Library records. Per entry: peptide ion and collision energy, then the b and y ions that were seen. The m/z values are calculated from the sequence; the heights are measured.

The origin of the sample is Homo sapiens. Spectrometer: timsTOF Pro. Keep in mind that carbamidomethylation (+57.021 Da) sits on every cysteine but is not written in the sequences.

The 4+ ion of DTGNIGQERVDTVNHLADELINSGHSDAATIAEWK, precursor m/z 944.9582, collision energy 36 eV
333.192 43 y2
388.146 36 b4
501.230 84 b5
533.272 78 y4
614.801 80 y11^2+
818.887 96 b15^2+
875.429 44 b16^2+
889.478 29 y8
910.948 100 b17^2+
1014.487 47 y19^2+
1032.983 71 b19^2+
1089.525 74 b20^2+
1091.537 50 y10
1343.644 67 b25^2+

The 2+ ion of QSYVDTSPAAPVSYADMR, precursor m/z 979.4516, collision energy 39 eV
379.161 72 b3
421.186 64 y3
478.230 72 b4
492.223 53 y4
593.257 69 b5
655.287 82 y5
694.304 36 b6
742.319 61 y6
781.336 55 b7
841.387 49 y7
938.440 72 y8
949.426 100 b9
1020.463 61 b10
1080.514 28 y10
1177.567 61 y11
1216.584 41 b12
1264.599 32 y12
1652.744 20 b16

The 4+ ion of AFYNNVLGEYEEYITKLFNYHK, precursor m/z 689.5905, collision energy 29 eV
284.172 100 y2
496.219 34 b4
582.332 87 y9^2+
610.262 21 b5
708.346 29 y5
709.330 69 b6
728.385 96 y11^2+
792.906 62 y12^2+
821.430 39 y6
822.414 27 b7
874.438 55 y13^2+
879.436 36 b8
938.959 49 y14^2+
949.525 41 y7
967.470 82 y15^2+
967.962 43 b16^2+
1024.012 52 y16^2+
1024.504 14 b17^2+
1050.573 12 y8

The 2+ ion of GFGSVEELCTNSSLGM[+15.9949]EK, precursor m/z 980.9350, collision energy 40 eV
423.191 48 y3
480.212 59 y4
593.296 71 y5
881.403 18 y8
979.419 54 b9
982.451 100 y9
1080.467 77 b10
1142.482 52 y10

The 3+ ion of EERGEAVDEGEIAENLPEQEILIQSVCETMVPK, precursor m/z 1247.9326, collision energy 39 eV
771.363 51 b7
864.395 57 y7
963.464 26 y8
1001.005 100 y17^2+
1050.496 37 y9
1112.996 69 b20^2+
1169.538 52 b21^2+
1226.080 64 b22^2+
1314.581 31 b12

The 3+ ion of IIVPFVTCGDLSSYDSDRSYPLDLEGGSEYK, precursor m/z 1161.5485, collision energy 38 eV
227.175 62 b2
326.244 31 b3
423.297 81 b4
604.296 85 y11^2+
669.433 42 b6
807.394 65 y14^2+
864.907 100 y15^2+
987.533 47 b9
1138.531 31 b20^2+
1277.067 73 y23^2+
1407.606 23 y25^2+
1579.201 91 y28^2+

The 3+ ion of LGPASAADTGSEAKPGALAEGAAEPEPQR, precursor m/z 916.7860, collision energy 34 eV
339.203 74 b4
400.230 47 y3
426.235 46 b5
497.272 61 b6
568.309 71 b7
626.326 42 y5
698.347 55 y14^2+
755.368 65 y6
784.384 18 b9
841.405 89 b10
846.439 100 y17^2+
897.947 54 b20^2+
926.458 60 b21^2+
1062.016 37 b24^2+
1091.025 29 y22^2+
1126.543 65 y23^2+
1128.517 51 b13

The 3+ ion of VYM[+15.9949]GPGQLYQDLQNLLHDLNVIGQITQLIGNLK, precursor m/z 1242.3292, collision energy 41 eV
410.174 45 b3
431.261 6 y4
564.249 90 b5
621.270 100 b6
749.329 60 b7
862.413 44 b8
999.620 61 y9
1025.476 54 b9

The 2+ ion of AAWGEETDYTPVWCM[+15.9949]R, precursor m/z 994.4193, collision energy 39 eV
329.161 25 b3
386.182 43 b4
482.185 72 y3
515.225 54 b5
644.267 76 b6
668.264 52 y4
745.315 37 b7
767.333 23 y5
860.342 28 b8
864.385 54 y6
965.433 100 y7
1023.405 20 b9
1124.453 24 b10
1128.496 24 y8
1243.523 21 y9
1344.571 31 y10
1473.614 34 y11
1506.654 5 b13